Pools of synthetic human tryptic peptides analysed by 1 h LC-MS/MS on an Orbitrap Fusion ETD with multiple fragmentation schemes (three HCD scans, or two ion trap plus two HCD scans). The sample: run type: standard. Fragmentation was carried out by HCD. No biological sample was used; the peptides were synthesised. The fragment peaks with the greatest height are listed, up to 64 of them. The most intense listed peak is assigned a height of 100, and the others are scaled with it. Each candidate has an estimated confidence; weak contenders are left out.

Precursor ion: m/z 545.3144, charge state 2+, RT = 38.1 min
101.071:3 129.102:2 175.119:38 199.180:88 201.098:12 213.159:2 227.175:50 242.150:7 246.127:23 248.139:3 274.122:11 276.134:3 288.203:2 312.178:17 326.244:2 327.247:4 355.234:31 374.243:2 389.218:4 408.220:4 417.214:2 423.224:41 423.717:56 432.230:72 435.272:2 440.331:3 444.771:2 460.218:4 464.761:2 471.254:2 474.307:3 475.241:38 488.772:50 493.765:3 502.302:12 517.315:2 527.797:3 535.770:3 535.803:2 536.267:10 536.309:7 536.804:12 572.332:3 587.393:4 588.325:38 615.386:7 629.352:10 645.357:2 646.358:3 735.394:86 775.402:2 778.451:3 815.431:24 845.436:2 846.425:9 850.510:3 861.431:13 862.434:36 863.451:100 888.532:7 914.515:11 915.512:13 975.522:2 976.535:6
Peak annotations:
imm Q 101.071
y1 175.119
a2 199.180
b2 227.175
LQ internal 242.150
QF-CO internal 248.139
QF internal 276.134
y2 312.178
b3 355.234
LQF internal 389.218
y6-NH3++ 423.717
y6++ 432.230
a4 474.307
y3 475.241
y7++ 488.772
b4 502.302
precursor-H2O++ 536.309
precursor-NH3++ 536.804
a5 587.393
y4 588.325
b5 615.386
y5 735.394
b6 778.451
y6-NH3 846.425
y6 863.451
b7 915.512
y7 976.535
Candidates, best first:
1) LLQFLYHR (99%)
Modified residues: none
Elemental formula: C53H80N14O11
Calculated mass: 1088.6131 Da
Precursor mass error: +1.1 ppm
Share of listed intensity explained: 74%
Bond coverage: 7 of 7